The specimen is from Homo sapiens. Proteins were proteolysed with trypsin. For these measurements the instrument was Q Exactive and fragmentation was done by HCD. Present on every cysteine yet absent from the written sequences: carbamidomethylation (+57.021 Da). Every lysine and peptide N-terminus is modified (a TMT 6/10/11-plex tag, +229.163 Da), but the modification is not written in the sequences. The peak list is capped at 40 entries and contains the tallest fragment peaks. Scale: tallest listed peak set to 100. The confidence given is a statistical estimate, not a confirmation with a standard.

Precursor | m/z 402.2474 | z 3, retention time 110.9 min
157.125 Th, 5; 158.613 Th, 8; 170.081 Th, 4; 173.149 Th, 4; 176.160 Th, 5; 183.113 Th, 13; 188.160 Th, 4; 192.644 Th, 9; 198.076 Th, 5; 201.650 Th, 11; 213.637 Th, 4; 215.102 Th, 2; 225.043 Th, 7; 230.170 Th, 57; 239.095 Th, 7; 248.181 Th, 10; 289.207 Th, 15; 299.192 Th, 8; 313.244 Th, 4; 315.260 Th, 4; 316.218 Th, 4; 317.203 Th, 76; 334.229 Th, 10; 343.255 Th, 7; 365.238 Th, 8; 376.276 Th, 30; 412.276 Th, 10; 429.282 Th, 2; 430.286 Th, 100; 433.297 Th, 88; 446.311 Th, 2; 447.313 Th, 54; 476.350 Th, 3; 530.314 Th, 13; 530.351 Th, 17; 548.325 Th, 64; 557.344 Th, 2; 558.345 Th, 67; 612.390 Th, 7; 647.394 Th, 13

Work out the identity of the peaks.
215.102 internal-VD, 230.170 tag ion, 289.207 a(1), 317.203 b(1), 376.276 y(1), 412.276 b(2)-18, 430.286 b(2), 433.297 y(2), 530.314 y(3)-18, 530.351 a(3), 548.325 y(3), 558.345 b(3), 647.394 y(4)

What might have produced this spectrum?
SIQVDGK
Match probability: 0.99
Also possible: none